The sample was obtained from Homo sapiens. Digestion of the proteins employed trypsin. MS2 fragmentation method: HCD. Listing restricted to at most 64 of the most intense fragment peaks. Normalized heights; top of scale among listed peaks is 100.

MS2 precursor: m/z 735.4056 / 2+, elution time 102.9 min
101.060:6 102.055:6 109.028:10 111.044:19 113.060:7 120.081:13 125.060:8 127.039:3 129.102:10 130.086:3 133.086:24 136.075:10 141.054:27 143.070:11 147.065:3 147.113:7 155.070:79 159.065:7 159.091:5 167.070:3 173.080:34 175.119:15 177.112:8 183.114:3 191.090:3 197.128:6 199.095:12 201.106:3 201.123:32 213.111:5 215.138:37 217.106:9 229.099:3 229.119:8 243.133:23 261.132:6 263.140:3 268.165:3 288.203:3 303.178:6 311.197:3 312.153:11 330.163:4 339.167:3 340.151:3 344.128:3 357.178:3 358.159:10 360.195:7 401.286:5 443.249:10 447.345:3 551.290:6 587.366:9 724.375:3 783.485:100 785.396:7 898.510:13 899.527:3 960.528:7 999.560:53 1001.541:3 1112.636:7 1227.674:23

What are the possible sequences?
LEN[Deamidated]ITDPVWLLR
Confidence: 99%

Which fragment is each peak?
y1 175.119 | y2 288.203 | y3 401.286 | y4 587.366 | y6 783.485 | y7 898.510 | y8 999.560 | y9 1112.636 | y10 1227.674 | b2 243.133 | b3 358.159 | b3-H2O 340.151 | a2 215.138 | a3 330.163 | int DPV 312.153 | imm E 102.055 | imm W 159.091

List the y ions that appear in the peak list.
y1, y2, y3, y4, y6, y7, y8, y9 and y10.

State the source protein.
T-complex protein 11 homolog (TCP11, Q8WWU5), residues 182 to 193.